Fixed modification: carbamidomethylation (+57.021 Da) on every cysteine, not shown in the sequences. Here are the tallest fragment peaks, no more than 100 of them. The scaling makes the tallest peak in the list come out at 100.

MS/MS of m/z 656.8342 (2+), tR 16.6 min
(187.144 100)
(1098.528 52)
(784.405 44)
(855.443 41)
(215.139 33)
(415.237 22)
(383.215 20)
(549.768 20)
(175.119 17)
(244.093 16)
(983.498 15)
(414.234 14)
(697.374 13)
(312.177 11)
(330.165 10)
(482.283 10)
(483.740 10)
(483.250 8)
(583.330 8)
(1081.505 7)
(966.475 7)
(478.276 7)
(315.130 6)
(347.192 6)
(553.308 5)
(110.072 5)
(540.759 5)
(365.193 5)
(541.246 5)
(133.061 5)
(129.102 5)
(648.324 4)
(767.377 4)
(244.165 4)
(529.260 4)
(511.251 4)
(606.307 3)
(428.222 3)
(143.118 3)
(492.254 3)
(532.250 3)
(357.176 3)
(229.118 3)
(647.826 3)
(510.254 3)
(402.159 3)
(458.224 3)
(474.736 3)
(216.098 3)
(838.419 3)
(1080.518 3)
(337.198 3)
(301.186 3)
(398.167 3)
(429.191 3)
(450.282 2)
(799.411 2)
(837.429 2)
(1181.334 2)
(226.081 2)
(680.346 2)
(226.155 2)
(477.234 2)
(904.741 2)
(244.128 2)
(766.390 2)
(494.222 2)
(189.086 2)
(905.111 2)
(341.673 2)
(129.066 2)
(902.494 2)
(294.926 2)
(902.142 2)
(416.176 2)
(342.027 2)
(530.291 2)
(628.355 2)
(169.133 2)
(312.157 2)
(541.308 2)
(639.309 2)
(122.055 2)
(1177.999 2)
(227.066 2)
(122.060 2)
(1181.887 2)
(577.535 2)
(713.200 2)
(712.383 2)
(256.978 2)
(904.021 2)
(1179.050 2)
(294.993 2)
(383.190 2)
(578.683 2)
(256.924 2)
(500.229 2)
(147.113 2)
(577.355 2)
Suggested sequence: TIDQASNTVAHR
Certainty: 99%
Molecular formula: C53H89N19O20 | Calculated monoisotopic mass: 1311.6531 Da | Error: +0.5 ppm | Matched intensity: 75% | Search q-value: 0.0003 | Organism: Phaffia rhodozyma | Observed mass: 1311.654 Da | Order not shown by the fragments: none
Fragment annotation: 175.12 = y1; 312.18 = y2; 383.22 = y3; 482.28 = y4; 583.33 = y5; 697.37 = y6; 784.41 = y7; 855.44 = y8; 428.22 = y8²⁺; 983.50 = y9; 492.25 = y9²⁺; 1098.53 = y10; 549.77 = y10²⁺; 606.31 = y11²⁺; 215.14 = b2; 330.17 = b3; 458.22 = b4; 529.26 = b5; 680.35 = y6-NH3; 766.39 = y7-H2O; 767.38 = y7-NH3; 837.43 = y8-H2O; 838.42 = y8-NH3; 966.48 = y9-NH3; 483.25 = y9-H2O²⁺; 483.74 = y9-NH3²⁺; 1080.52 = y10-H2O; 1081.51 = y10-NH3; 540.76 = y10-H2O²⁺; 312.16 = b3-H2O; 511.25 = b5-H2O; 187.14 = a2; 647.83 = prec-H2O²⁺; 648.32 = prec-NH3²⁺; 216.10 = internal NT; 229.12 = internal ID; 244.09 = internal DQ; 315.13 = internal DQA; 357.18 = internal IDQ; 402.16 = internal DQAS; 110.07 = H immonium

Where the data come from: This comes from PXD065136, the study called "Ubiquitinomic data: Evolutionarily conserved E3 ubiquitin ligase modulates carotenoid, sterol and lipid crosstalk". The sample derives from Phaffia rhodozyma. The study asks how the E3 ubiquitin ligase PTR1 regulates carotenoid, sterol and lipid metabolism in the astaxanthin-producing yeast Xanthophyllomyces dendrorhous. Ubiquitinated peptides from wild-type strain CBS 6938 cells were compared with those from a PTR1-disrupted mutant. Conditions of this sample: strain: CBS 6938; material: cells; time: 12 h culture; extract: K-ε-GG ubiquitin remnant peptide enrichment. Proteins were digested with trypsin. Fragment spectra were generated by HCD and measured on Q Exactive HF-X.